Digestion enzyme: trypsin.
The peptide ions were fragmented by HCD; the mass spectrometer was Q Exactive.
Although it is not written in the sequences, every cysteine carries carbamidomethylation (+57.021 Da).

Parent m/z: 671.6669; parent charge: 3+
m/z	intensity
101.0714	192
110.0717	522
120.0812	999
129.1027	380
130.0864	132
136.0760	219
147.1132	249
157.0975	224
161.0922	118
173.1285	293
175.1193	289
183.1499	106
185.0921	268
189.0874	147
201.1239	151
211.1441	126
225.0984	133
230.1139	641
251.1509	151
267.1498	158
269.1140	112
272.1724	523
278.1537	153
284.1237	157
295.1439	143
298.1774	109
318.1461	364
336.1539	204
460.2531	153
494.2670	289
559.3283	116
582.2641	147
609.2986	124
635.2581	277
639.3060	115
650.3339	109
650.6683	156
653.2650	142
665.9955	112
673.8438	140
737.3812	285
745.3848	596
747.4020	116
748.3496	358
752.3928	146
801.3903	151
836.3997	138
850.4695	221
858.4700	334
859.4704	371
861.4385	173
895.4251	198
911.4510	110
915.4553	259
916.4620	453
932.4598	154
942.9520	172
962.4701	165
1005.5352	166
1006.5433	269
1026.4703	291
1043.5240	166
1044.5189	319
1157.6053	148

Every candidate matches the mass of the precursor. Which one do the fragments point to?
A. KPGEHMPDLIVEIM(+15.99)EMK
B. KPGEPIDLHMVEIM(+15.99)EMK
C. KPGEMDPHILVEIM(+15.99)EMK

Option B.

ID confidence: very high, 98%
Peak labels:
ion	m/z
H immonium	110.0717
y1-H2O+	129.1027
y1-NH3+	130.0864
y1+	147.1132
y2+	278.1537
internal PGE	284.1237
b9++	494.2670
y9++	582.2641
precursor-CH4SO+++	650.3339
precursor-CH4SO+++ M+1	650.6683
precursor-NH3+++	665.9955
b12++	673.8438
b7+	737.3812
y13++	801.3903
b8+	850.4695
y7+	895.4251
y16++	942.9520
y8-CH4SO+	962.4701
y8+	1026.4703